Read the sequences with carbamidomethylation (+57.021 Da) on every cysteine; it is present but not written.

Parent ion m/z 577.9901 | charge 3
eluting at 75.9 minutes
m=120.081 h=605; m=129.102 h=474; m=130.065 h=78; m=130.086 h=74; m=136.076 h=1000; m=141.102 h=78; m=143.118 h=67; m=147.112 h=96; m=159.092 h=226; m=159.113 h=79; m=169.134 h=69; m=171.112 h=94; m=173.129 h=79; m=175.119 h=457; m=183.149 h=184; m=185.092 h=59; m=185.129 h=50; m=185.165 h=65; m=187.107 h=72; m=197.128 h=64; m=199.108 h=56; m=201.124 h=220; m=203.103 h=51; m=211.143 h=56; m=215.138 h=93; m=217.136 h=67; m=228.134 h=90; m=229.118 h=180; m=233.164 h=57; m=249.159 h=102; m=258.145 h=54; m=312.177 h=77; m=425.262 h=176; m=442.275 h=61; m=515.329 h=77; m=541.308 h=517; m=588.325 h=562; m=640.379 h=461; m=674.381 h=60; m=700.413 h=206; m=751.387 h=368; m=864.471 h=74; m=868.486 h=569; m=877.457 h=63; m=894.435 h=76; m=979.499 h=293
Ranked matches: {"RLGVDVIDLYYLHR": 0.99}
Modifications: none | Chemical formula: C80H126N22O21 | Monoisotopic mass: 1730.9468 Da | Matched intensity: 59% | From protein: Oxidoreductase, aldo/keto reductase family (MXAN_0303, Q1DFJ0) | Protein's organism: Myxococcus xanthus | Residues whose order the peaks leave open: R1-D5
Peak labels: 175.119 y1; 312.177 y2; 425.262 y3; 588.325 y4; 751.387 y5; 864.471 y6; 979.499 y7; 541.308 b5; 640.379 b6; 868.486 b8; 143.118 internal LG-CO; 171.112 internal LG; 201.124 internal ID-CO; 229.118 internal ID; 136.076 Imm-Y

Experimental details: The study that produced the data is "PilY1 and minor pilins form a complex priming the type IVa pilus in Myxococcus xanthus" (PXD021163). The analysed material came from Myxococcus xanthus DK 1622. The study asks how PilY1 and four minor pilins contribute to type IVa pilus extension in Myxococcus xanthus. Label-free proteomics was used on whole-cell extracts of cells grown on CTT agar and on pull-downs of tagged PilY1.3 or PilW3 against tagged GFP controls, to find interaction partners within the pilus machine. Sample details: strain: DK1622 derivative. The proteins were cleaved with trypsin. Measurements were performed with Q Exactive as the instrument.